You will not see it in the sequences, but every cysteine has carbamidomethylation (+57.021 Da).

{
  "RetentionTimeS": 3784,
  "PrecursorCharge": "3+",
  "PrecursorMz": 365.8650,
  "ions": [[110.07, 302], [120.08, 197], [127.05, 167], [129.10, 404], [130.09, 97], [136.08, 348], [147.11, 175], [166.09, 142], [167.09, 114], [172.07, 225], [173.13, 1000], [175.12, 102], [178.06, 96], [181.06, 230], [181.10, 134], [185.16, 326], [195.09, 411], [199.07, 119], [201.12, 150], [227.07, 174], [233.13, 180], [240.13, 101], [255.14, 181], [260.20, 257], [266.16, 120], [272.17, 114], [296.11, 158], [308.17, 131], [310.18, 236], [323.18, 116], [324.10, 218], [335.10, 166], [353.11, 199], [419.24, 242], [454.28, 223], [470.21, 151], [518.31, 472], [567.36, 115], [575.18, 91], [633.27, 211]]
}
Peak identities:
- 110.07: Imm-H
- 227.07: b2-H2O
- 260.20: y2
- 454.28: y4
- 567.36: y5
Peptide candidates: {"EDGNILGHKL": 0.70}

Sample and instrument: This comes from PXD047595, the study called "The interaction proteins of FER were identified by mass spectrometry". The sample was taken from Arabidopsis thaliana. Conditions of this sample: genotype: FER-GFP transgenic; treatment: FER-GFP pull-down. Proteolysis was carried out with trypsin. Data were collected with HCD fragmentation on Q Exactive Plus.